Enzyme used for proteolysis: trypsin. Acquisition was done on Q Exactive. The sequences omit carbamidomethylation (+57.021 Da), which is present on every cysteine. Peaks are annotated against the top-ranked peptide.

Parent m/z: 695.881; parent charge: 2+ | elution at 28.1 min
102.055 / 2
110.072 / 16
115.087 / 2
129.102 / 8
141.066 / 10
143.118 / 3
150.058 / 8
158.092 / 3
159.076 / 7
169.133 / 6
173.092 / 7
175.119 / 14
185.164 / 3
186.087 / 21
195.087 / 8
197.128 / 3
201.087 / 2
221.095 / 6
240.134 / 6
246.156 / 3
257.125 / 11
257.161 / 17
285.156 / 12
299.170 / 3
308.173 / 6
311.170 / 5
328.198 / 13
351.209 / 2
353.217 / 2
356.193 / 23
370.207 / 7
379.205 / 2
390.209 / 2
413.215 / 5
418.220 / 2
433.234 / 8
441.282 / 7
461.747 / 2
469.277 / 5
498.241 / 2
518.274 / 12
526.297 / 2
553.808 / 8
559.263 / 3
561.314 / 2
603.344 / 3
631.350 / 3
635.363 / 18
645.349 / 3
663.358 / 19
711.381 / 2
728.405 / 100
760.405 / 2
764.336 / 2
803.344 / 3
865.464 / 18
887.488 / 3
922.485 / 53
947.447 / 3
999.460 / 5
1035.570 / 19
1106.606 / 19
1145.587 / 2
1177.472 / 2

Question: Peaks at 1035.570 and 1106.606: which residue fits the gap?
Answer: The distance between the peaks is 71.036, which fits the residue mass of alanine (A), 71.037.

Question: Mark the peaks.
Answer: 110.07 (imm H), 141.07 (internal-AS-H2O), 158.09 (a3), 159.08 (internal-AS), 175.12 (y1), 186.09 (b3), 195.09 (internal-GH), 246.16 (y2), 257.16 (a4), 285.16 (b4), 299.17 (internal-GAVA), 308.17 (internal-LGH), 328.20 (a5), 356.19 (b5), 390.21 (y4), 433.23 (y9 2+), 441.28 (a6), 461.75 (y10 2+), 469.28 (b6), 526.30 (b7), 553.81 (y12 2+), 603.34 (y13 2+), 631.35 (y7), 635.36 (a8), 645.35 (b8-H2O), 663.36 (b8), 711.38 (y8-NH3), 728.41 (y8), 760.41 (b9), 865.46 (y9), 922.49 (y10), 1035.57 (y11), 1106.61 (y12)

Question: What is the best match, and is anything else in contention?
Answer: GGAVALGHPIGASGAR
Estimated probability: 99%

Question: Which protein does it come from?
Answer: acetyl-CoA C-acetyltransferase (MXAN_3791, Q1D5V0), residues 343 to 358.

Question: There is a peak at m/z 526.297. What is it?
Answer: The ion b7 accounts for m/z 526.297: the first 7 residues (GGAVALG), charge 1+.

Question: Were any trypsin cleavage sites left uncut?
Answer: No, none.

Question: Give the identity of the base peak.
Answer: You are looking at y8 at m/z 728.405, which corresponds to the last 8 residues (PIGASGAR), charge 1+.